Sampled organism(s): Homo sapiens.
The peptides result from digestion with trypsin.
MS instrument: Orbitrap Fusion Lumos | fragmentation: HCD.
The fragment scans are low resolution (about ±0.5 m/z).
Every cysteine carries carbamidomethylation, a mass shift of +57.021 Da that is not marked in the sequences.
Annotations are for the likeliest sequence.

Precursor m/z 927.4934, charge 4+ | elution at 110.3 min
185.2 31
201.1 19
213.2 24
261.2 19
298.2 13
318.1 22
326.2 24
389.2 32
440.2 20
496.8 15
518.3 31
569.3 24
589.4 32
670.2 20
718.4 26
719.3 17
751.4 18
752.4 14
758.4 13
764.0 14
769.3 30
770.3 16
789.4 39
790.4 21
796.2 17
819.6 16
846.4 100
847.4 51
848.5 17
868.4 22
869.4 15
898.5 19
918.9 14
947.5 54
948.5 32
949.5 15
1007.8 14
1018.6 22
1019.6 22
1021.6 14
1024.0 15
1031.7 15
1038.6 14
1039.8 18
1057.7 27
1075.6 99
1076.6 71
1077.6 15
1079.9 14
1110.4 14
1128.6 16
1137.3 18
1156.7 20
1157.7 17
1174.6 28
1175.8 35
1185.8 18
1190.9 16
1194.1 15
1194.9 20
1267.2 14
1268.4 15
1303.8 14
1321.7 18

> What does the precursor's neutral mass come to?
3705.944 Da. Working: subtract the proton mass 1.00728 from the m/z, then multiply by 4.

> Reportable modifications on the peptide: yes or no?
No modifications to list.

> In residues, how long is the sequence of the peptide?
37 residues.

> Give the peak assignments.
261.2 [y3 +GGK], 318.1 [y4 +G], 389.2 [y5 +A], 518.3 [y6 +E], 589.4 [y7 +A], 718.4 [y8 +E], 789.4 [y9 +A], 846.4 [y10 +G], 947.5 [y11 +T], 1018.6 [y12 +A], 1075.6 [y13 +G], 1174.6 [y14 +V], 1321.7 [y15 +F], 213.2 [b2 +DP], 326.2 [b3 +L], 440.2 [b4 +N], 569.3 [b5 +E], 769.3 [b7 +TV], 868.4 [b8 +V], 1038.6 [b10 +GL], 1137.3 [b21(2+)], 1267.2 [b23(2+) +LF], 751.4 [b7-H2O], 1021.6 [b10-NH3], 185.2 [a2], 298.2 [a3], 770.3 [b7 13C], 790.4 [y9 13C], 847.4 [y10 13C], 869.4 [b8 13C], 948.5 [y11 13C], 1076.6 [y13 13C]

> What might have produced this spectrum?
1. DPLNETVVGLYQKSAMKTLALLFVGATGAEAEAGGGK - high

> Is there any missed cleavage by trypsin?
Number missed: 2, directly after K13 and K17.

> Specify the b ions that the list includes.
b2, b3, b4, b5, b7, b8, b10, b21 and b23.